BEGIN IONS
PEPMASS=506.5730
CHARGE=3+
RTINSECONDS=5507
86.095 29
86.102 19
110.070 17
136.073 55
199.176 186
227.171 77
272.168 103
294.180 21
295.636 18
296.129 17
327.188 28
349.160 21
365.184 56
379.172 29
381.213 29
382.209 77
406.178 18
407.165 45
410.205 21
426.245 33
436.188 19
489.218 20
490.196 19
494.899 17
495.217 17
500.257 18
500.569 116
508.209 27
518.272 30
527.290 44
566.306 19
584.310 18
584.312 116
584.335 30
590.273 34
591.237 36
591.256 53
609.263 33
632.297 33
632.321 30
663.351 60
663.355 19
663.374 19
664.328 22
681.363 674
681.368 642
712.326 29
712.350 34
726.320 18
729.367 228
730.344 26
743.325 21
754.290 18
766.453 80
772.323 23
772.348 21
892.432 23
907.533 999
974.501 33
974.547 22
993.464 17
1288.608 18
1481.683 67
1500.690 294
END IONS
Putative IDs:
#1 QTGHTTYPNHSFK: 0.99
Order taken from the database: Q1-T2, G3-T6, F12-K13
Annotated peaks:
294.180 → y2+
381.213 → y3+
518.272 → y4+
632.321 → y5+
729.367 → y6+
365.184 → y6++
892.432 → y7+
1288.608 → y11+
500.257 → y4-H2O+
712.350 → y6-NH3+
406.178 → b4-H2O+
407.165 → b4-NH3+
508.209 → b5-NH3+
609.263 → b6-NH3+
772.323 → b7-NH3+
500.569 → p-H2O+++
110.070 → Imm-H
136.073 → Imm-Y

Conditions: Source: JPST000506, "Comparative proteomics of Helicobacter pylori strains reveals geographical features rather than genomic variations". The protease here was trypsin.